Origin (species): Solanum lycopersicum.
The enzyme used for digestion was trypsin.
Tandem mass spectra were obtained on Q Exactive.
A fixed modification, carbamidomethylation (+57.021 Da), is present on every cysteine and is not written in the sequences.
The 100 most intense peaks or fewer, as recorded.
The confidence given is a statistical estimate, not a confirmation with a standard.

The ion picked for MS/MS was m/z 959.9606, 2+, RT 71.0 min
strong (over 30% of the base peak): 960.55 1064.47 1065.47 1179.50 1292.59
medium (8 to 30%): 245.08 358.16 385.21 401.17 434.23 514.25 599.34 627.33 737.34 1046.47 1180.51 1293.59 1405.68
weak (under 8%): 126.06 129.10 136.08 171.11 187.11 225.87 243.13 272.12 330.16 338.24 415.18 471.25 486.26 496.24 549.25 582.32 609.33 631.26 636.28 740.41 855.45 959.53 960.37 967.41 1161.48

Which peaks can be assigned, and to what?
{"434.23": "y4", "549.25": "y5 +D", "636.28": "y6 +S", "737.34": "y7 +T", "967.41": "y9 +TE", "1064.47": "y10 +P", "1179.50": "y11 +D", "1292.59": "y12 +L", "1405.68": "y13 +I", "171.11": "b2 +IG", "385.21": "b4 +VD", "514.25": "b5 +E", "627.33": "b6 +I", "740.41": "b7 +L", "855.45": "b8 +D", "129.10": "y1-H2O", "1046.47": "y10-H2O", "1161.48": "y11-H2O", "496.24": "b5-H2O", "609.33": "b6-H2O", "599.34": "a6", "245.08": "internal-DE", "272.12": "internal-GVD", "358.16": "internal-DEI", "401.17": "internal-GVDE", "471.25": "internal-DEIL", "631.26": "internal-PTETSD", "1065.47": "y10 isotope", "1180.51": "y11 isotope", "1293.59": "y12 isotope"}

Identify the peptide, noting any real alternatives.
IGVDEILDPTETSDASEK [99%]

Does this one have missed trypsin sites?
None present.

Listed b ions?
b2, b4, b5, b6, b7 and b8.

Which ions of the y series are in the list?
y4, y5, y6, y7, y9, y10, y11, y12 and y13.

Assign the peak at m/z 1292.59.
m/z 1292.59 = y12; the last 12 residues (LDPTETSDASEK), charge 1+.